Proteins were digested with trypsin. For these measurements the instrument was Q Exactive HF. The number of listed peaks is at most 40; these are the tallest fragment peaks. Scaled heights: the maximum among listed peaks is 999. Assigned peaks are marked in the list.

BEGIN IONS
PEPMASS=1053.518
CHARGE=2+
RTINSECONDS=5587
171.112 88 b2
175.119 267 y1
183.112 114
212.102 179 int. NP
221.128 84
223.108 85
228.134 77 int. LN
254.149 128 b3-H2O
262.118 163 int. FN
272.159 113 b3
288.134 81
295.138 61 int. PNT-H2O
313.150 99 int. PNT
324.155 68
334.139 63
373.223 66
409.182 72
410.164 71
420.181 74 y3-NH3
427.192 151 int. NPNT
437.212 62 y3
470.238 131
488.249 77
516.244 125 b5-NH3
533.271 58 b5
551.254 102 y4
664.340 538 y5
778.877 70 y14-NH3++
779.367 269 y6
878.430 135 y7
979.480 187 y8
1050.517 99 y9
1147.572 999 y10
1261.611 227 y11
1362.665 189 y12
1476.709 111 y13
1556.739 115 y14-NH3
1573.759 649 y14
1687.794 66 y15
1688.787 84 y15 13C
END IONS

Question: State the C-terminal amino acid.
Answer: R, arginine.

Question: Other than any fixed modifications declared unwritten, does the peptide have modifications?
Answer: Negative.

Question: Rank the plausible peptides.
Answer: IGTFNPNTNPATVDLNFDR - very strong

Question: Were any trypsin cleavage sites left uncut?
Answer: No missed sites.

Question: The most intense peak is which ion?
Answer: Peak at m/z 1147.572, assigned y10: the last 10 residues (PATVDLNFDR), charge 1+.